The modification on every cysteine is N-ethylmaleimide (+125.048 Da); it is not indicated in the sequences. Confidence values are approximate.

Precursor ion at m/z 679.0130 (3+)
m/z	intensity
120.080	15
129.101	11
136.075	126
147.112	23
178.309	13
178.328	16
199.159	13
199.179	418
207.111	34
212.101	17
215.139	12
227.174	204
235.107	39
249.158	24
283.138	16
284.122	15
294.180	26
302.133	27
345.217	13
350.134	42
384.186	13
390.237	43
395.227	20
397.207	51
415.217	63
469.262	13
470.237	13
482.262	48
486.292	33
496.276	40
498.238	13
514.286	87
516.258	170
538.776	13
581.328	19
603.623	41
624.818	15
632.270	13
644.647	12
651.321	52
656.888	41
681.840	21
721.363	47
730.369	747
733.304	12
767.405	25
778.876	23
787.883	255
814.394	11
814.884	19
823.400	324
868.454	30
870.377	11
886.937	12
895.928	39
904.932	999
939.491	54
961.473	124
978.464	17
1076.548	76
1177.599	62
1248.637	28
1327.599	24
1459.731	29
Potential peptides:
1. LLYADPNATHATWVSTFK	0.99
PTMs: none
Molecular formula: C95H139N23O27
Error: -1.9 ppm
Matched intensity: 84%
Cleavages seen: 17 of 17
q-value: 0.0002
Neutral mass: 2034.017 Da
Residues whose order the peaks leave open: none
Matched peaks:
| m/z | ion |
|---|---|
| 120.080 | immonium F |
| 129.101 | y1-H2O |
| 136.075 | immonium Y |
| 147.112 | y1 |
| 199.179 | a2 |
| 207.111 | int YA-CO |
| 212.101 | int PN |
| 227.174 | b2 |
| 235.107 | int YA |
| 283.138 | int PNA |
| 284.122 | int ADP |
| 294.180 | y2 |
| 350.134 | int YAD |
| 384.186 | int PNAT |
| 390.237 | b3 |
| 395.227 | y3 |
| 482.262 | y4 |
| 538.776 | y9++ |
| 581.328 | y5 |
| 603.623 | y16+++ |
| 624.818 | y11++ |
| 681.840 | y12++ |
| 721.363 | y13-H2O++ |
| 730.369 | y13++ |
| 767.405 | y6 |
| 778.876 | y14-H2O++ |
| 787.883 | y14++ |
| 814.394 | y15-H2O++ |
| 814.884 | y15-NH3++ |
| 823.400 | y15++ |
| 868.454 | y7 |
| 895.928 | y16-H2O++ |
| 904.932 | y16++ |
| 939.491 | y8 |
| 961.473 | y17++ |
| 1076.548 | y9 |
| 1177.599 | y10 |
| 1248.637 | y11 |
| 1459.731 | y13 |

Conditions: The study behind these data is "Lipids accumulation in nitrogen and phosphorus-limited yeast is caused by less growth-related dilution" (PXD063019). Species listed for the study: Yarrowia lipolytica and Rhodotorula toruloides. The sample: strain: IFO0880; material: cells; method: label-free data-dependent acquisition, Orbitrap Fusion Lumos. The protease used was trypsin. The method of fragmentation was HCD.